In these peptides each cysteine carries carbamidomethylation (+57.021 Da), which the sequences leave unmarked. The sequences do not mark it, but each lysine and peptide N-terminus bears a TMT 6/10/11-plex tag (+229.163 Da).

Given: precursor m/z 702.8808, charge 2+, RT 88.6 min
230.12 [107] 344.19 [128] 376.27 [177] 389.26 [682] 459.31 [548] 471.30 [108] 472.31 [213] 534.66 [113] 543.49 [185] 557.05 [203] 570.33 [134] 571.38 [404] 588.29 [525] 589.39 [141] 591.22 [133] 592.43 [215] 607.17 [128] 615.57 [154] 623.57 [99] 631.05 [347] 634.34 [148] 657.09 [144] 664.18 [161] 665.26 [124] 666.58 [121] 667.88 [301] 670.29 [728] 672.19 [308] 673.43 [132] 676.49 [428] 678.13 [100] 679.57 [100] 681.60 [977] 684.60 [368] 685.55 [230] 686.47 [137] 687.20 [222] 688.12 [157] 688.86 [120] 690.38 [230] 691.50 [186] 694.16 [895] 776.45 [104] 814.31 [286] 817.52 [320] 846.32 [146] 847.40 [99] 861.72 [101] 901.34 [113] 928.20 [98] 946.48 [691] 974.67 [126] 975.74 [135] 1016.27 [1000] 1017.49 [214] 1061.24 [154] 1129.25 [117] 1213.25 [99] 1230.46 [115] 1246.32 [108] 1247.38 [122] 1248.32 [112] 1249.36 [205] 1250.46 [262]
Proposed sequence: NDELLSDLTR (high, 99%)
Chemical formula: C56[13C]4H102N15[15N]O22; Precursor error: +0.8 ppm; Explained intensity: 29%; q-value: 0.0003; Protein's organism: Homo sapiens; Observed mass: 1403.747 Da; Residues whose order the peaks leave open: L8-R10
Peak assignments:
344.19,b1
389.26,y3
459.31,b2
570.33,b3-H2O
588.29,b3
589.39,b3 13C
591.22,y5
694.16,precursor-H2O++
814.31,b5
817.52,y7
901.34,b6
946.48,y8

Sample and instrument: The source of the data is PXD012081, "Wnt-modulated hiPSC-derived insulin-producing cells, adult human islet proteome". Species of origin: Homo sapiens. Sample details: run type: fraction series; material: hiPSC-derived pancreatic endocrine cells and adult pancreatic islets (mixed in TMT pool); extract: basic pH reversed-phase peptide fraction. enzyme=trypsin. Fragmentation by CID; spectra measured on Orbitrap Fusion. Expect fragment mass errors of up to 0.5 m/z.